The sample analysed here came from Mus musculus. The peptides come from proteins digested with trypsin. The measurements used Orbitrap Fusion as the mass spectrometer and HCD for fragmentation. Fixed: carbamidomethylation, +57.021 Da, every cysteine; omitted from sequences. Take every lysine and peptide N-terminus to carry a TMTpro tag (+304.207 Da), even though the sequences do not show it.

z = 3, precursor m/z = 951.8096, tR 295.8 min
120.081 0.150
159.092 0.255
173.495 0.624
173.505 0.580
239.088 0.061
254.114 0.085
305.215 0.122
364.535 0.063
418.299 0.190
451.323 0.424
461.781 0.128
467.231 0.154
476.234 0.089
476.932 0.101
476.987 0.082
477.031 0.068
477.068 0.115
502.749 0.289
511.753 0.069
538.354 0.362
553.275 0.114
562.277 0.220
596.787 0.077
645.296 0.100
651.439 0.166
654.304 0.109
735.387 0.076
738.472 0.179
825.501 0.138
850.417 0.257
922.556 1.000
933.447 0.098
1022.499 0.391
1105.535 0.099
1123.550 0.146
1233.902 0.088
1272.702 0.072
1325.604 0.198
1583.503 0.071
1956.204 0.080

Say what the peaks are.
120.081 Imm-F, 159.092 Imm-W, 305.215 intact tag, 418.299 b1, 451.323 y1, 461.781 y6^2+, 538.354 y2, 651.439 y3, 735.387 b4, 738.472 y4, 825.501 y5, 850.417 b5, 922.556 y6, 933.447 b6-H2O, 1022.499 b7, 1105.535 b8-H2O, 1123.550 b8, 1325.604 b10

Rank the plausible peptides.
ISDDDTATSDFCLWPSSLSK
Probability: 0.99

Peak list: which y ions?
y1, y2, y3, y4, y5 and y6.

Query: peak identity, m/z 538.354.
m/z 538.354 represents y2, namely the last 2 residues (SK), charge 1+.

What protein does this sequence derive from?
Runt-related transcription factor 2 (Runx2, Q08775), residues 425 to 444.

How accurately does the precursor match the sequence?
The error is +1.2 ppm, given a calculated m/z of 951.8085.